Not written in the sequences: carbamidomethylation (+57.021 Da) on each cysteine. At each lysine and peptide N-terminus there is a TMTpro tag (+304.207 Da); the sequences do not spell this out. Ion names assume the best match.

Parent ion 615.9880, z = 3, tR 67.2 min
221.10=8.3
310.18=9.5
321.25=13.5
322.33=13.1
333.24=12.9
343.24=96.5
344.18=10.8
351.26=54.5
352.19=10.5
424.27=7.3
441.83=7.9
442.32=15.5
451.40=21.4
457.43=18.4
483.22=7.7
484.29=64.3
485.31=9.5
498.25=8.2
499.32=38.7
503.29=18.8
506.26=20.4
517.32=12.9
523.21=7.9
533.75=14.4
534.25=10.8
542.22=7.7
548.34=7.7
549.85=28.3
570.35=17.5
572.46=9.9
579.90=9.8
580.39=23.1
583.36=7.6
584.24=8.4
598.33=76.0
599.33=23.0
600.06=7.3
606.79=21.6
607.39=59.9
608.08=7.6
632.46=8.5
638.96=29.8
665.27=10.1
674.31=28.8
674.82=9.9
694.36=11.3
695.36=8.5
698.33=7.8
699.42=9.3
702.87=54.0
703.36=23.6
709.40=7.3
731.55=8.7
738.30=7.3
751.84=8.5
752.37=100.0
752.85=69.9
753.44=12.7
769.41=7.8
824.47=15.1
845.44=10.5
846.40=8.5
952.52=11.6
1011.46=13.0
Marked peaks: 343.24: y3+ | 424.27: y4-H2O+ | 442.32: y4+ | 499.32: y5+ | 517.32: b2+ | 570.35: y6+ | 608.08: y12++ | 632.46: b3+ | 638.96: b9++ | 665.27: y13++ or b10-H2O++ | 674.31: b10++ | 699.42: y7+ | 702.87: b11++ | 731.55: b4+ | 752.37: b12++
Candidate peptides:
- LVDVDGDEEAGVPAR [near certain, 99%]
Modified residues: only the fixed ones | Molecular formula: C72[13C]7H129N19[15N]2O29 | Mass error: -1.0 ppm | Intensity explained: 34% | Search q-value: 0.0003 | Protein: Isoform 3 of RasGAP-activating-like protein 1 (RASAL1, O95294-3) | Protein positions: 546-560 | Protein's organism: Homo sapiens | Order taken from the database: L1-V2, D5-E8, P13-R15

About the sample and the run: In terms of species, the sample is from Homo sapiens. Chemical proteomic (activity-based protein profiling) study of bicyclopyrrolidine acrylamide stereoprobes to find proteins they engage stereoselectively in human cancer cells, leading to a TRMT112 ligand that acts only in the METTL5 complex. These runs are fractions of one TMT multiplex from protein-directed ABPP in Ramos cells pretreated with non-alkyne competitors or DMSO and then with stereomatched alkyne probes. Conditions of this sample: strain: Ramos; material: cells; extract: streptavidin enrichment of probe-labelled proteins (protein-directed ABPP); method: TMT multiplex, MS3, Orbitrap; multiplexed conditions: DMSO or competitors FWG-1A, FWG-1B, FWG-2A, FWG-2B (50 µM, 3 h) followed by alkyne probes FWG-3A, FWG-3B, FWG-4A, FWG-4B (10 µM, 1 h); fraction: 03. Protease: trypsin. Fragment ions were generated by CID. Expect fragment mass errors of up to 0.5 m/z.